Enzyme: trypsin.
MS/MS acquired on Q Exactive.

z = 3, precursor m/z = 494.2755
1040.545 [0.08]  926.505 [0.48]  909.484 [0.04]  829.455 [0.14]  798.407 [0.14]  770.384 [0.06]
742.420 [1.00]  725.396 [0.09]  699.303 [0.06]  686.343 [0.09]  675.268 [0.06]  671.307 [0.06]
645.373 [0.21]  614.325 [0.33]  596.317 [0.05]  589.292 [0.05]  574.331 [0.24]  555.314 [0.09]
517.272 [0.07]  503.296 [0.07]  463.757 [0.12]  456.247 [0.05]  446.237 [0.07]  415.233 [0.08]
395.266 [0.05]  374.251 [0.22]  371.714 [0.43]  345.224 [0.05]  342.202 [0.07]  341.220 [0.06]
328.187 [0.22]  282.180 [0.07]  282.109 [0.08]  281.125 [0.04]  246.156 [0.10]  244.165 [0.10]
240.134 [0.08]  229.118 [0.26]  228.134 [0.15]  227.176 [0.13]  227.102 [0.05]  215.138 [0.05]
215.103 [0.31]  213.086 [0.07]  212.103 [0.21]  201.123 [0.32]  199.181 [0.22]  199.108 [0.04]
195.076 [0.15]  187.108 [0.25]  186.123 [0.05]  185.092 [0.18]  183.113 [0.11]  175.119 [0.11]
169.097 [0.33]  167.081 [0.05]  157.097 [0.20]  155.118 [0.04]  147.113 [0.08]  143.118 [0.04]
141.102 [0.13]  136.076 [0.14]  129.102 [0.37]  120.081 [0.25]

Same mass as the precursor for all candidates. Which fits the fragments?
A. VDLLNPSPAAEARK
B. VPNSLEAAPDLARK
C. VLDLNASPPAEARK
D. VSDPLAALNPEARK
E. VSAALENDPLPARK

VDLLNPSPAAEARK (A).

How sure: 99%
Peak identities: 129.10: y1-H2O | 141.10: PA-CO internal | 147.11: y1 | 157.10: PS-CO internal | 167.08: PS-H2O internal | 169.10: PA internal | 185.09: PS internal | 187.11: a2 | 199.18: LL-CO internal | 201.12: DL-CO internal | 212.10: NP internal | 215.10: b2 | 227.18: LL internal | 228.13: LN internal | 229.12: DL internal | 240.13: PAA internal | 328.19: b3 | 341.22: LLN internal | 342.20: DLL internal | 371.71: y7(2+) | 374.25: y3 | 415.23: y8(2+) | 456.25: DLLN internal | 463.76: y9(2+) | 503.30: y4 | 555.31: b5 | 574.33: y5 | 596.32: PAAEAR internal | 645.37: y6 | 725.40: y7-NH3 | 742.42: y7 | 829.46: y8 | 909.48: y9-NH3 | 926.51: y9 | 1040.55: y10